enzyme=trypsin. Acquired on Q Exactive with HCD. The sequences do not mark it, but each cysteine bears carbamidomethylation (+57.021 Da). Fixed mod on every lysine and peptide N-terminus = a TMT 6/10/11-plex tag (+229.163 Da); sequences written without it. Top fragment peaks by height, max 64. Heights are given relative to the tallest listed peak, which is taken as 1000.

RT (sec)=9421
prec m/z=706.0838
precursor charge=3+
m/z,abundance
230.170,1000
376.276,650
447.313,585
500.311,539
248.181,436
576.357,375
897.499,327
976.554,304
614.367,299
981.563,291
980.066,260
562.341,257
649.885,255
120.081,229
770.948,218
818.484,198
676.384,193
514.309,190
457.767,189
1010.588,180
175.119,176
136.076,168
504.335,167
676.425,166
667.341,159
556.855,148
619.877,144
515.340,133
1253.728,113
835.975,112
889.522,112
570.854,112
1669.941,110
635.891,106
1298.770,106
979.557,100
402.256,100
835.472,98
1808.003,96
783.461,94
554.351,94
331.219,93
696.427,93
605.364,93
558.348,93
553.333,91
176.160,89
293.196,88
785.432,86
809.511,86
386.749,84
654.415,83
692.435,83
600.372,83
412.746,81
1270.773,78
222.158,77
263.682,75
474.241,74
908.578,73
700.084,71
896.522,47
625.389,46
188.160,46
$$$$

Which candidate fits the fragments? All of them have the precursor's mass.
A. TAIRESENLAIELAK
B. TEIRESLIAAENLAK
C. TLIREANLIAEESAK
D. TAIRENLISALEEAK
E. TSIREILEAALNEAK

TAIRENLISALEEAK, listed as D.

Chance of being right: 99%
What each peak is: 230.170 tag ion; 331.219 b1; 376.276 y1; 402.256 b2; 447.313 y2; 457.767 b6++; 514.309 b7++; 515.340 b3; 558.348 y3-H2O; 562.341 b8-NH3++; 570.854 b8++; 576.357 y3; 605.364 b9-H2O++; 614.367 b9++; 649.885 b10++; 654.415 b4-NH3; 700.084 p-H2O+++; 770.948 b12++; 783.461 b5-NH3; 818.484 y5; 835.472 b13++; 835.975 b13++ isotope; 889.522 y6; 896.522 b6-H2O; 897.499 b6-NH3; 976.554 y7; 1010.588 b7-NH3; 1270.773 a10; 1298.770 b10; 1669.941 b13